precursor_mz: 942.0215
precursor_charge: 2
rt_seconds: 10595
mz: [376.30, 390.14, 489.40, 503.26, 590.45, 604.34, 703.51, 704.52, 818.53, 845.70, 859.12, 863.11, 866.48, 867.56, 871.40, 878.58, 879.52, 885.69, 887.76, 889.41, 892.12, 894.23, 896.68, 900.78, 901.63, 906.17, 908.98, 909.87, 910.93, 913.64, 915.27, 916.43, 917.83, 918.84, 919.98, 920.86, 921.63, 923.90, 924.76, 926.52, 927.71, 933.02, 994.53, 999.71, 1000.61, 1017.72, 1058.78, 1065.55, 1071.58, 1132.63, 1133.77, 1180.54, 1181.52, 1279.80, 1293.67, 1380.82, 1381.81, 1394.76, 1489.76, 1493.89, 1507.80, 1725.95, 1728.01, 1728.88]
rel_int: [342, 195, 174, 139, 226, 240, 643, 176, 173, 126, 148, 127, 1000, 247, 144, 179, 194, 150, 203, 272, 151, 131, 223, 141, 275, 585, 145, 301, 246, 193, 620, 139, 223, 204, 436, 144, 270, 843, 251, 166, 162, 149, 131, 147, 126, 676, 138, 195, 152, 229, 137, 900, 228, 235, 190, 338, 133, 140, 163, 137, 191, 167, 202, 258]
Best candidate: [+229.1629]-C[+57.0215]ITFDQADLTIK[+229.1629] (0.99)
Elemental formula: C78[13C]8H141N17[15N]2O25S
Calculated monoisotopic mass: 1882.0276 Da
Share of listed intensity explained: 47%
Bonds covered: 11 of 11
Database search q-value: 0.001
Protein match: Galectin-1 (Lgals1, P16045)
Organism: Mus musculus
Measured neutral mass: 1882.028 Da
Specificity: one end was not made by the enzyme
Stretches of unproven order: none
Ions assigned:
376.30  y1
489.40  y2
590.45  y3
703.51  y4
818.53  y5
1017.72  y7
1132.63  y8
1279.80  y9
1380.82  y10
1493.89  y11
390.14  b1
503.26  b2
604.34  b3
866.48  b5
994.53  b6
1065.55  b7
1180.54  b8
1293.67  b9
1394.76  b10
1507.80  b11
1489.76  b11-H2O
933.02  precursor-H2O 2+
704.52  y4 M+1
867.56  b5 M+1
1133.77  y8 M+1
1181.52  b8 M+1
1381.81  y10 M+1

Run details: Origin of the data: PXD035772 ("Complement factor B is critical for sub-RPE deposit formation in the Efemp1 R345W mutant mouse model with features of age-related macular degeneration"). Species: Mus musculus. The sample was digested using trypsin. MS instrument: Orbitrap Fusion Lumos | fragmentation: CID. Fragment m/z values are accurate only to about 0.5.